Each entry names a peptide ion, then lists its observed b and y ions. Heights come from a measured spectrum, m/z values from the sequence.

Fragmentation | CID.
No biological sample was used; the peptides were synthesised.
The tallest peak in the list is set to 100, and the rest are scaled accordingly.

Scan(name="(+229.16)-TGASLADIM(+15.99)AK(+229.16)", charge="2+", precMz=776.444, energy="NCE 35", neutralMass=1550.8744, msms=[
    (331.218, 4.00, "b1+"),
    (376.276, 12.00, "y1+"),
    (388.239, 4.00, "b2+"),
    (447.313, 12.00, "y2+"),
    (459.276, 12.00, "b3+"),
    (546.308, 12.00, "b4+"),
    (594.348, 8.00, "y3+"),
    (659.393, 20.00, "b5+"),
    (707.432, 56.01, "y4+"),
    (730.430, 20.00, "b6+"),
    (822.459, 12.00, "y5+"),
    (845.457, 100.00, "b7+"),
    (893.496, 12.00, "y6+"),
    (958.541, 20.00, "b8+"),
    (1006.580, 8.00, "y7+"),
    (1093.612, 12.00, "y8+"),
    (1105.576, 8.00, "b9+"),
    (1176.613, 8.00, "b10+"),
    (1221.671, 8.00, "y10+")
])

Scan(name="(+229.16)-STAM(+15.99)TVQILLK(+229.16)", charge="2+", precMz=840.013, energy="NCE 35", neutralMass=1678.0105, msms=[
    (317.202, 8.00, "b1+"),
    (376.276, 100.00, "y1+"),
    (418.250, 15.00, "b2+"),
    (471.831, 8.00, "y6++"),
    (489.360, 81.98, "y2+"),
    (602.444, 79.00, "y3+"),
    (631.391, 2.00, "y9++"),
    (636.322, 16.00, "b4+"),
    (681.915, 3.00, "y10++"),
    (715.528, 37.01, "y4+"),
    (737.370, 25.00, "b5+"),
    (843.586, 12.00, "y5+"),
    (942.655, 27.00, "y6+"),
    (964.497, 34.01, "b7+"),
    (1043.703, 25.00, "y7+"),
    (1077.581, 40.99, "b8+"),
    (1190.738, 52.00, "y8+"),
    (1261.775, 11.00, "y9+"),
    (1303.749, 46.00, "b10+"),
    (1362.823, 9.00, "y10+")
])

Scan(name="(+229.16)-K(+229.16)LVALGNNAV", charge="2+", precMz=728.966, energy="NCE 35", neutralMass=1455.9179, msms=[
    (492.355, 13.00, "b5++"),
    (520.865, 4.00, "b6++"),
    (577.887, 15.00, "b7++"),
    (587.315, 8.00, "y6+"),
    (634.908, 58.98, "b8++"),
    (658.352, 3.00, "y7+"),
    (670.427, 100.00, "b9++"),
    (700.512, 6.00, "b2+"),
    (799.581, 12.00, "b3+"),
    (870.504, 13.00, "y9+"),
    (983.702, 10.00, "b5+"),
    (1040.723, 3.00, "b6+"),
    (1154.766, 3.00, "b7+")
])

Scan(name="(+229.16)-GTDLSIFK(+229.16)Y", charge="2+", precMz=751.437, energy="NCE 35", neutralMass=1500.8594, msms=[
    (287.192, 3.00, "b1+"),
    (388.239, 5.00, "b2+"),
    (503.266, 100.00, "b3+"),
    (539.339, 15.00, "y2+"),
    (616.350, 13.00, "b4+"),
    (660.900, 75.98, "b8++"),
    (686.407, 27.00, "y3+"),
    (703.382, 16.00, "b5+"),
    (799.492, 13.00, "y4+"),
    (816.466, 16.00, "b6+"),
    (886.524, 22.00, "y5+"),
    (963.535, 12.00, "b7+"),
    (999.608, 87.99, "y6+"),
    (1114.635, 8.00, "y7+"),
    (1215.682, 4.00, "y8+")
])

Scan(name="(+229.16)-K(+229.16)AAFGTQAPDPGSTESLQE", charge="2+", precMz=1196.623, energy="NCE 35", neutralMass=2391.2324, msms=[
    (587.428, 6.00, "b1+"),
    (605.278, 1.00, "y5+"),
    (658.465, 3.00, "b2+"),
    (706.325, 1.00, "y6+"),
    (723.411, 16.00, "b10++"),
    (729.502, 5.00, "b3+"),
    (800.448, 9.00, "b12++"),
    (843.964, 2.00, "b13++"),
    (850.379, 1.00, "y8+"),
    (876.571, 8.00, "b4+"),
    (894.488, 2.00, "b14++"),
    (933.592, 2.00, "b5+"),
    (947.432, 64.01, "y9+"),
    (959.010, 11.00, "b15++"),
    (1002.526, 9.00, "b16++"),
    (1034.640, 7.00, "b6+"),
    (1059.068, 6.00, "b17++"),
    (1062.459, 2.00, "y10+"),
    (1123.097, 45.00, "b18++"),
    (1159.511, 20.00, "y11+"),
    (1162.698, 20.00, "b7+"),
    (1230.548, 5.00, "y12+"),
    (1233.736, 36.01, "b8+"),
    (1330.788, 1.00, "b9+"),
    (1445.815, 100.00, "b10+"),
    (1516.676, 1.00, "y15+"),
    (1599.890, 2.00, "b12+"),
    (1917.012, 1.00, "b15+")
])

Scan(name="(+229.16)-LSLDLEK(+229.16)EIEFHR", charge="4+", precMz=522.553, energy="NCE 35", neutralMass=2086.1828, msms=[
    (175.119, 3.00, "y1+"),
    (230.127, 18.99, "y3++"),
    (294.648, 2.00, "y4++"),
    (312.178, 6.00, "y2+"),
    (343.254, 3.00, "b1+"),
    (351.190, 14.00, "y5++"),
    (396.563, 5.00, "y7+++"),
    (415.711, 5.00, "y6++"),
    (430.286, 9.00, "b2+"),
    (439.577, 5.00, "y8+++"),
    (459.246, 25.00, "y3+"),
    (477.272, 34.01, "y9+++"),
    (543.370, 12.00, "b3+"),
    (582.319, 2.00, "y12+++"),
    (588.289, 75.98, "y4+"),
    (594.340, 41.99, "y7++"),
    (629.395, 45.00, "b7++"),
    (638.364, 11.00, "b12+++"),
    (658.397, 75.98, "b4+"),
    (693.916, 100.00, "b8++"),
    (701.373, 16.00, "y5+"),
    (715.404, 9.00, "y9++"),
    (750.458, 10.00, "b9++"),
    (771.481, 15.00, "b5+"),
    (772.917, 9.00, "y10++"),
    (814.979, 5.00, "b10++"),
    (830.416, 11.00, "y6+"),
    (888.513, 5.00, "b11++"),
    (900.524, 2.00, "b6+")
])

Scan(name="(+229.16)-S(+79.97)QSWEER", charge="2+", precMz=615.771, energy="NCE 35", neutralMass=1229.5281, msms=[
    (175.119, 11.00, "y1+"),
    (304.162, 100.00, "y2+"),
    (397.169, 22.00, "b1+"),
    (433.204, 23.00, "y3+"),
    (525.227, 4.00, "b2+"),
    (619.283, 2.00, "y4+"),
    (706.315, 20.00, "y5+"),
    (798.339, 7.00, "b4+"),
    (834.374, 36.01, "y6+"),
    (927.381, 71.00, "b5+"),
    (1056.424, 21.00, "b6+")
])